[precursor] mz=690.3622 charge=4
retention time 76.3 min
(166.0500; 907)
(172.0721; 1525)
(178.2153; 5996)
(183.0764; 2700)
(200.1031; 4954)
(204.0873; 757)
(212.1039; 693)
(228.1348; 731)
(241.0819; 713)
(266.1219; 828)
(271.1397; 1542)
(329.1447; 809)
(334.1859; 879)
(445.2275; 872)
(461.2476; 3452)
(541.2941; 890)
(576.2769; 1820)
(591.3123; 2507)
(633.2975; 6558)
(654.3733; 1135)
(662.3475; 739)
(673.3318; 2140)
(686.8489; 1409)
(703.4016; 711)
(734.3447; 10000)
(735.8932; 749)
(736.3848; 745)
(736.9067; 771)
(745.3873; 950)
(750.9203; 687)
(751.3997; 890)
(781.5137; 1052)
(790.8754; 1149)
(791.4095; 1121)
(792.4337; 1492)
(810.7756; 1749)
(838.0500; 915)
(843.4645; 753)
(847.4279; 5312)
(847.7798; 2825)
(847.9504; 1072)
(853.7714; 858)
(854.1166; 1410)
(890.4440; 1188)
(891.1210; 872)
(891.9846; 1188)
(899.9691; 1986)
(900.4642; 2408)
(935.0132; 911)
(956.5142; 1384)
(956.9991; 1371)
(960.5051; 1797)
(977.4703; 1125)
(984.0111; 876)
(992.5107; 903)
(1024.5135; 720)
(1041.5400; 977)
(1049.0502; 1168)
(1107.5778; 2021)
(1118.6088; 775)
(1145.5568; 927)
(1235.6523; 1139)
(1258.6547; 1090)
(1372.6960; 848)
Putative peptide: AQEPVHLDSPAIKHQFLLTGDTQGR (near certain, 99%)
Intensity explained: 58% | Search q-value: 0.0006 | Specificity: one end was not made by the enzyme | Order not shown by the fragments: A1-Q2, P4-V5, P10-A11, T22-R25
Peak assignments:
183.0764 → b2-NH3
200.1031 → b2
329.1447 → b3
334.1859 → PVH internal
461.2476 → y4
576.2769 → y5
633.2975 → y6
686.8489 → y12²⁺
734.3447 → y7
745.3873 → y20³⁺
810.7756 → y22³⁺
847.4279 → y8
853.7714 → y23³⁺
890.4440 → b8
899.9691 → b16²⁺
900.4642 → b16²⁺ iso1
935.0132 → y17²⁺
956.5142 → b17²⁺
960.5051 → y9
977.4703 → b9
984.0111 → y18-NH3²⁺
992.5107 → y18²⁺
1049.0502 → y19²⁺
1107.5778 → y10
1145.5568 → b11
1235.6523 → y11
1258.6547 → b12
1372.6960 → y12

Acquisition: The biological material was derived from Macaca mulatta. Sample conditions: material: depleted plasma; health: cortical injury of primary motor cortex; time: 14 days after injury (before second infusion). Enzyme used for proteolysis: trypsin. Precursors were fragmented using HCD; instrument: Orbitrap Fusion Lumos.